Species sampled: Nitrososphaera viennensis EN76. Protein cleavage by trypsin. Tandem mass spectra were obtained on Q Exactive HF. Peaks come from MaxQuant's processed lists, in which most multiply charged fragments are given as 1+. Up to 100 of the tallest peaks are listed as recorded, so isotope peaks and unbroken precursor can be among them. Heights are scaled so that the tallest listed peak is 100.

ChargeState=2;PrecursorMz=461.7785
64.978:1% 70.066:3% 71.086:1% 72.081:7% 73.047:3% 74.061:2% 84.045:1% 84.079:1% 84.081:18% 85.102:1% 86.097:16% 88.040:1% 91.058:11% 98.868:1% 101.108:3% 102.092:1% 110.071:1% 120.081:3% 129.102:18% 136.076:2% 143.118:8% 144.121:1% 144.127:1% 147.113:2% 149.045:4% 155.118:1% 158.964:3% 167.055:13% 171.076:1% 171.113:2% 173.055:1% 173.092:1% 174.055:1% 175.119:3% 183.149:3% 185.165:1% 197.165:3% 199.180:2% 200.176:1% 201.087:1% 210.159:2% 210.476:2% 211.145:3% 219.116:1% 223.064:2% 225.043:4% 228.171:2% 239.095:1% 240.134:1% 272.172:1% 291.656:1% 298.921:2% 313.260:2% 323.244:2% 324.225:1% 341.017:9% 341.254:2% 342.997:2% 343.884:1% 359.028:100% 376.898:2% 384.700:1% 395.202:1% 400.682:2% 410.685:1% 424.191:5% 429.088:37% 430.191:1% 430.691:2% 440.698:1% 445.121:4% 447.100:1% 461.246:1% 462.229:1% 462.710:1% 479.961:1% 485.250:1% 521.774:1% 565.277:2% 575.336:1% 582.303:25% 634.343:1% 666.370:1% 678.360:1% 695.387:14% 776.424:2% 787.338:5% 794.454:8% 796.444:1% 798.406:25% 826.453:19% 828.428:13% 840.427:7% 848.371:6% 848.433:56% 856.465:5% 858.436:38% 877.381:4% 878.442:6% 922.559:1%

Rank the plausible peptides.
KVIPYFR
Match confidence: 98%
Next best: none in contention

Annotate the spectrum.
{"70.066": "imm. P", "72.081": "imm. V", "84.081": "imm. K-NH3", "86.097": "imm. L/I", "101.108": "a1", "120.081": "imm. F", "136.076": "imm. Y", "175.119": "y1", "200.176": "a2", "210.159": "b2-H2O", "211.145": "b2-NH3", "228.171": "b2", "291.656": "y4^2+", "313.260": "a3", "323.244": "b3-H2O", "324.225": "b3-NH3", "341.254": "b3", "485.250": "y3", "565.277": "y4-NH3", "582.303": "y4", "678.360": "y5-NH3", "695.387": "y5", "794.454": "y6"}

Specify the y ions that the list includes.
y1, y3, y4, y5 and y6.

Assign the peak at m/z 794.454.
The signal at m/z 794.454 is annotated y6: the last 6 residues (VIPYFR), charge 1+.